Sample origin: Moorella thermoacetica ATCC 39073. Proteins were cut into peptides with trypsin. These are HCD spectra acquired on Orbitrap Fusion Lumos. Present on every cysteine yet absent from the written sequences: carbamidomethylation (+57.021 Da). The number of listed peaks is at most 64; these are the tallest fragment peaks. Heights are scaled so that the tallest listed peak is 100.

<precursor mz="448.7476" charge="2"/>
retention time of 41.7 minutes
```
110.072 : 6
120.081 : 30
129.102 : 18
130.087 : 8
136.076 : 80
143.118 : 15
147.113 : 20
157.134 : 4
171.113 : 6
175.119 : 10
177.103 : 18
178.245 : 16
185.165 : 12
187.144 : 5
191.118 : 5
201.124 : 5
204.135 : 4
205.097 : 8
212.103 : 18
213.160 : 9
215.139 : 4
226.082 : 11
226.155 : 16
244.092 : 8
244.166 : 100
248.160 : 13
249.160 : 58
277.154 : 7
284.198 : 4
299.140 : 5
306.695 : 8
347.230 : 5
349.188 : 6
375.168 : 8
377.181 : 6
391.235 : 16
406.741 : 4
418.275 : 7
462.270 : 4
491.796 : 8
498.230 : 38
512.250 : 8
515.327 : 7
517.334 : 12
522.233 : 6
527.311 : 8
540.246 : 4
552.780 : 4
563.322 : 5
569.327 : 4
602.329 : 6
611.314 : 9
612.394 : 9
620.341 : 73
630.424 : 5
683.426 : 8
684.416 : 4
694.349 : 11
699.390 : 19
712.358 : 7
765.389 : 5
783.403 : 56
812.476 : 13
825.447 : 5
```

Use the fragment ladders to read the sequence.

In neutral form, the 2+ precursor at m/z 448.7476 has a mass of 895.481 Da.

Reading the y ions from the C-terminus, with water plus a proton (19.018) as the start:
y1 147.113: +128.095 = K
y2 244.166: +97.053 = P
y3 391.235: +147.069 = F
y4 462.270: +71.035 = A
y5 563.322: +101.052 = T
y6 620.341: +57.019 = G
y7 783.403: +163.062 = Y
Spacing between the final y ion and MH+: 113.08 = L/I

The matched peptide reads IYGTAFPK and has a calculated mass of 895.480 Da. The masses do not tell L from I, so that choice is not read from the ladders.

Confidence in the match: 99%
Marked peaks: y1 = 147.113 | y2 = 244.166 | y3 = 391.235 | y4 = 462.270 | y5 = 563.322 | y6 = 620.341 | y7 = 783.403 | b2 = 277.154 | y1-H2O = 129.102 | y1-NH3 = 130.087 | y2-H2O = 226.155 | y6-H2O = 602.329 | y7-H2O = 765.389 | a2 = 249.160 | int(GTAF) = 377.181 | imm. F = 120.081 | imm. Y = 136.076